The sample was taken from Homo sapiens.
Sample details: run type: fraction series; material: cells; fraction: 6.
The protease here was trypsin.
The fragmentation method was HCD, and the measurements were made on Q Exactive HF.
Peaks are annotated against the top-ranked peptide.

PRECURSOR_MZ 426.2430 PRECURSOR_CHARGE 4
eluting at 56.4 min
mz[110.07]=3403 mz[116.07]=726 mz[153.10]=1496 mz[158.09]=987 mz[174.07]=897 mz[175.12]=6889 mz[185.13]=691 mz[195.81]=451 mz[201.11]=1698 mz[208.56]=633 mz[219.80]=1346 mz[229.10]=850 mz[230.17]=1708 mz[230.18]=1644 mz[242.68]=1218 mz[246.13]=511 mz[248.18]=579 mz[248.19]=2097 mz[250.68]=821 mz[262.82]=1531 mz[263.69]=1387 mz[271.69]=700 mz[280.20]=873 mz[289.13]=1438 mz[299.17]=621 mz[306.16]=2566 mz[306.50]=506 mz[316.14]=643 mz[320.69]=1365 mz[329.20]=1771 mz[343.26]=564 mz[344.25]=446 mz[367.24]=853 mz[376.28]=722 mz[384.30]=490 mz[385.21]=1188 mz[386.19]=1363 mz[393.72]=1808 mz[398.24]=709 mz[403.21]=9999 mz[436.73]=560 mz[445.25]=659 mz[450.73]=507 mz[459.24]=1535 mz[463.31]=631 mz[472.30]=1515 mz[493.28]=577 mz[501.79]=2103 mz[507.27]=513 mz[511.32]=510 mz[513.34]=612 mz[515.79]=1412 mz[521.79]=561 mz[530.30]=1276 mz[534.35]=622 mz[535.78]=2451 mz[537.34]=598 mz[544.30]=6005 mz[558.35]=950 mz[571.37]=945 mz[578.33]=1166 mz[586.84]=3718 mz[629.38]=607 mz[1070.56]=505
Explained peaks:
y1 +R: 175.12
y2 +M: 306.16
y3 +P: 403.21
b2(2+) +(+229.16)-RR: 271.69
b3(2+) +D: 329.20
b3(3+): 219.80
b4(2+) +E: 393.72
b4(3+): 262.82
b5(2+) +M: 459.24
b5(3+): 306.50
b6(2+) +L: 515.79
b7(2+) +G: 544.30
y1-17: 158.09
y2-17: 289.13
y3-17: 386.19
b3-17(2+): 320.69
b4-17(2+): 385.21
b5-17(2+): 450.73
b6-17(2+): 507.27
b7-17: 1070.56
b7-17(2+): 535.78
PM-28 internal: 201.11
PM internal: 229.10
GLVP internal: 367.24
tag ion: 230.17
Proposed peptides:
  (+229.16)-RRDEMLGLVPMR - 0.99
PTMs: a TMT 6/10/11-plex tag on the N-terminus; Formula: C69[13C]4H129N22[15N]O19S2; Precursor mass error: +2.8 ppm; Cleavages seen: 9 of 11; Protein match: DNA repair protein RAD50 (RAD50, Q92878); Protein's organism: Homo sapiens; Precursor neutral mass: 1700.943 Da; Order not shown by the fragments: R1-R2, L8-V9